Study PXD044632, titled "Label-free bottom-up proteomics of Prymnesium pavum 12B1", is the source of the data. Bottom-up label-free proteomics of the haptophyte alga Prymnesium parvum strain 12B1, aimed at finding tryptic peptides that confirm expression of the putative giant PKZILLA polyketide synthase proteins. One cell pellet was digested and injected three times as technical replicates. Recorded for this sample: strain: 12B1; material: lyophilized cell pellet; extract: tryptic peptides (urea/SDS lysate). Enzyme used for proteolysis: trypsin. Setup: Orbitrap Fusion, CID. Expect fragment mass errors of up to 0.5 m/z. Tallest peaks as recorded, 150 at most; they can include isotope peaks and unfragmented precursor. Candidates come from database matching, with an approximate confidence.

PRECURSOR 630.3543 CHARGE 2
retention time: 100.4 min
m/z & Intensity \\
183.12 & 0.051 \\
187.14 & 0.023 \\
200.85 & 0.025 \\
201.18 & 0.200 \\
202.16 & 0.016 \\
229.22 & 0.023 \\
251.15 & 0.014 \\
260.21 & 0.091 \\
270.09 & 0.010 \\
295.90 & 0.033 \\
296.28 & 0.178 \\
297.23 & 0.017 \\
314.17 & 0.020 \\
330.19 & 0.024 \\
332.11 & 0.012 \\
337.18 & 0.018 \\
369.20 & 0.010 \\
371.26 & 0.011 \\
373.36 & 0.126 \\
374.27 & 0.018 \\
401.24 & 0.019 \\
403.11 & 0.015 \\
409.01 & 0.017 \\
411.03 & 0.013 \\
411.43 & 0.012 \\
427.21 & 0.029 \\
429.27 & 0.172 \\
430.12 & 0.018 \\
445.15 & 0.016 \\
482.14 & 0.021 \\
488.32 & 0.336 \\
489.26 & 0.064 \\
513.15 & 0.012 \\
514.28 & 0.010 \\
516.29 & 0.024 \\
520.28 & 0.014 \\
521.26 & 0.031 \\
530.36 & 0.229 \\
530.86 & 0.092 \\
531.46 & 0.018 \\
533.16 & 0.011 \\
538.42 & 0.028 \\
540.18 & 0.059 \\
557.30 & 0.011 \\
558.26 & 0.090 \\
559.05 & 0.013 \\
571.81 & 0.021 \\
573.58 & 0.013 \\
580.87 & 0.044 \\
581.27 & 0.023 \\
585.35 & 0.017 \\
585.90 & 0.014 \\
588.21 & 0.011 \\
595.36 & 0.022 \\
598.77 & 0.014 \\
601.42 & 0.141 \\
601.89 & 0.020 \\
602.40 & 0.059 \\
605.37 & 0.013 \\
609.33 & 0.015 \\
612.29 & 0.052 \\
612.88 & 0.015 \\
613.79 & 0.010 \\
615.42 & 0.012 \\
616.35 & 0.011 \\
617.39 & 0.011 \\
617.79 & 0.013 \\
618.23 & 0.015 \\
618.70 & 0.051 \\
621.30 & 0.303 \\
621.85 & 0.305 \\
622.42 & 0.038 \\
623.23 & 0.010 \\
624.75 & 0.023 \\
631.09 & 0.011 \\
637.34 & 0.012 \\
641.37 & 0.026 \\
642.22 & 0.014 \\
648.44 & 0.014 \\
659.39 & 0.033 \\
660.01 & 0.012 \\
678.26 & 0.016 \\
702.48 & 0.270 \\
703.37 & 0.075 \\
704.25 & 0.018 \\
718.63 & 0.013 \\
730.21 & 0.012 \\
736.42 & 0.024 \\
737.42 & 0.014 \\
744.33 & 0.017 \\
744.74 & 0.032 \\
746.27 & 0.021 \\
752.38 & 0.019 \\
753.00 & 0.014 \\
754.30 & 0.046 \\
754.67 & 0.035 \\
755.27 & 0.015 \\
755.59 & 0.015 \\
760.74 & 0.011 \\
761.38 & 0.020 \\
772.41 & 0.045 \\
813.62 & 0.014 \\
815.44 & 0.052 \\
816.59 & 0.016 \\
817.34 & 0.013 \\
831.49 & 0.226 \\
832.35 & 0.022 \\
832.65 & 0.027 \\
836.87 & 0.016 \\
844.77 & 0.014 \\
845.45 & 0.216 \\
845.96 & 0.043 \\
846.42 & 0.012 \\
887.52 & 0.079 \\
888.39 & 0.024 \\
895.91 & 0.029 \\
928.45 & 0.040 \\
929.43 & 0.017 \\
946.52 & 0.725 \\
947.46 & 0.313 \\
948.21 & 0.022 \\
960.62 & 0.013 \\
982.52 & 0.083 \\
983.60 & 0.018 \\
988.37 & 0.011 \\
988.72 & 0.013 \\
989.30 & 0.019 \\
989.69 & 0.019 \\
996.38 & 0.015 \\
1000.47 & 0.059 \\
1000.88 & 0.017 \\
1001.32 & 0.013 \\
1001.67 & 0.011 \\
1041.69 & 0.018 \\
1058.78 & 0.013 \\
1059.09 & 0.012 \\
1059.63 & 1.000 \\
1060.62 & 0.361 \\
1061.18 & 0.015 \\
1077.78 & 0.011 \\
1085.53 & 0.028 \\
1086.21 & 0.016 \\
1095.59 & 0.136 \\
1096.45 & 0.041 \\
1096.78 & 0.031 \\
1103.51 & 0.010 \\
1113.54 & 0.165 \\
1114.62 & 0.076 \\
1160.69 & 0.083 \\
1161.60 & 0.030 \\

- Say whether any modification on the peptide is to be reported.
  None.

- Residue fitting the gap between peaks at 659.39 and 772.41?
  The match is leucine or isoleucine (L/I): gap 113.02, residue mass 113.08.

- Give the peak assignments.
  183.12 b2-H2O
201.18 b2
260.21 y2
296.28 b3-H2O
314.17 b3
373.36 y3
374.27 y3 isotope
429.27 b4
430.12 b4 isotope
488.32 y4
489.26 y4 isotope
530.36 y9++ or a5
558.26 b5
580.87 y10++
601.42 y5
621.85 precursor-H2O++
641.37 b6-H2O
642.22 b6-H2O isotope
659.39 b6
702.48 y6
703.37 y6 isotope
772.41 b7
831.49 y7
832.35 y7 isotope
887.52 b8
888.39 b8 isotope
928.45 y8-H2O
929.43 y8-H2O isotope
946.52 y8
947.46 y8 isotope
982.52 b9-H2O
983.60 b9-H2O isotope
1000.47 b9
1059.63 y9
1060.62 y9 isotope
1095.59 b10-H2O
1096.45 b10-H2O isotope
1113.54 b10
1114.62 b10 isotope
1160.69 y10
1161.60 y10 isotope

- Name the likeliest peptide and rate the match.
  VTIDETLDLIK
Certainty: secure

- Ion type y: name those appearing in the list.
  y2, y3, y4, y5, y6, y7, y8, y9 and y10.

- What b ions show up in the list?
  b2, b3, b4, b5, b6, b7, b8, b9 and b10.

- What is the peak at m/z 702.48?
  m/z 702.48 is identified as y6, representing the last 6 residues (TLDLIK), charge 1+.

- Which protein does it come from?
  Uncharacterized protein (AB1Y20_014324, A0AB34IFX8), residues 102 to 112; it is shared, with other genes numbering 1.